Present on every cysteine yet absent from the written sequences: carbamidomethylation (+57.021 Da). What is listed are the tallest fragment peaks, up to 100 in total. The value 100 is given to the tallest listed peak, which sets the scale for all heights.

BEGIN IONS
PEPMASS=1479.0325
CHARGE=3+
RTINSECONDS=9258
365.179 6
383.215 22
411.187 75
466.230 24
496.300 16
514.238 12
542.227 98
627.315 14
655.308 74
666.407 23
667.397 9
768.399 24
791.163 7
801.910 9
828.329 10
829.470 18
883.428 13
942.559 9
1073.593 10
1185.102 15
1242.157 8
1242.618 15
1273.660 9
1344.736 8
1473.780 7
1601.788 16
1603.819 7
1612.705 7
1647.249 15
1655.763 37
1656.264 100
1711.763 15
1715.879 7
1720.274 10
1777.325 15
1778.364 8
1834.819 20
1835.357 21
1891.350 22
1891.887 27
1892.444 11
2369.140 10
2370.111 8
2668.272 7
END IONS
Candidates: {"[Gln->pyro-Glu]-QALDMILDLEPDEELEDNPNQSDLIEQAAEMLYGLIHAR": 0.90}
Mods: cyclisation to pyroglutamate on the N-terminus
Molecular formula: C191H300N48O69S2
Precursor error: -2.8 ppm
Share of listed intensity explained: 69%
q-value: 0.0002
Precursor neutral mass: 4434.076 Da
Order not fixed by the main ion series: Q1-D4, P11-N18, P19-I25, E26-Q27, A29-E30, G34-L35, H37-R39
Fragment matches:
  383.22 y3
  411.19 b4
  496.30 y4
  542.23 b5
  627.32 a6
  655.31 b6
  666.41 y6
  768.40 b7
  829.47 y7
  883.43 b8
  942.56 y8
  1073.59 y9
  1185.10 y21^2
  1273.66 y11
  1344.74 y12
  1601.79 y14
  1647.25 y29-NH3^2
  1655.76 y29^2
  1656.26 y29^2 13C
  1711.76 y30-NH3^2
  1720.27 y30^2

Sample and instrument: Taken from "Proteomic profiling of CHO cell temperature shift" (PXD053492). The analysed material came from Cricetulus griseus. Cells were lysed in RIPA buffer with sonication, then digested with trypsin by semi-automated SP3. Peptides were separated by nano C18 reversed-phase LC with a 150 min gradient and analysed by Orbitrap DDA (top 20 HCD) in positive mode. Sample details: strain: CHO-K1 (monoclonal antibody producing); material: cells; medium: SFM-II; treatment: temperature shift to 31 °C. The sample was digested using trypsin. Instrument: Orbitrap Eclipse (fragmentation by HCD).